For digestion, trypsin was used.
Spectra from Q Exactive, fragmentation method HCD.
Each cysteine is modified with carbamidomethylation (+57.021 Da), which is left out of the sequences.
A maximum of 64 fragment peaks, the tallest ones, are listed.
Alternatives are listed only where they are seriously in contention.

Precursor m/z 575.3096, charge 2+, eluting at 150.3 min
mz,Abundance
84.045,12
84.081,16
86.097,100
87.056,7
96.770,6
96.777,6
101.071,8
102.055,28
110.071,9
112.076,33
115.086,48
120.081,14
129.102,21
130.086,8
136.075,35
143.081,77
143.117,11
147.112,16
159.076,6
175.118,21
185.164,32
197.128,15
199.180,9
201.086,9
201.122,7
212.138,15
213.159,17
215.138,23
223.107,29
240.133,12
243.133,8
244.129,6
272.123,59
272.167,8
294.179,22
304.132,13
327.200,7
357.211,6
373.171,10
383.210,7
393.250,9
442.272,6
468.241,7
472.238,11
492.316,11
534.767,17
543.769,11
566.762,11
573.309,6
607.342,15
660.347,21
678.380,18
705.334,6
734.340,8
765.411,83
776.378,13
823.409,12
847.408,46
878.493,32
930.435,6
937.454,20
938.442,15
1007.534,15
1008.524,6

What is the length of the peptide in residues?
The peptide has 11 residues.

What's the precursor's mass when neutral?
M = (m/z − 1.00728) × 2 = 1148.605 Da.

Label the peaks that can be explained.
147.112: y1 +K
294.179: y2 +F
393.250: y3 +V
492.316: y4 +V
607.342: y5 +D
678.380: y6 +A
765.411: y7 +S
383.210: y7^2
878.493: y8 +I
1007.534: y9 +E
143.081: b2 +AA
272.123: b3 +E
472.238: b5 +IS
129.102: y1-H2O
130.086: y1-NH3
115.086: a2
244.129: a3
159.076: internal SA
201.086: internal AE
201.122: internal IS
215.138: internal EI-CO
243.133: internal EI
373.171: internal SADV
84.045: immonium E-H2O
84.081: immonium K-NH3
86.097: immonium L/I
102.055: immonium E
120.081: immonium F

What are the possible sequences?
1. AAEISADVVFK: 99%

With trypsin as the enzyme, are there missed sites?
Missed sites: 0.

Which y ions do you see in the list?
y1, y2, y3, y4, y5, y6, y7, y8 and y9.

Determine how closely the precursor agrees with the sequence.
m/z calculated: 575.3111. Resulting error: -2.7 ppm.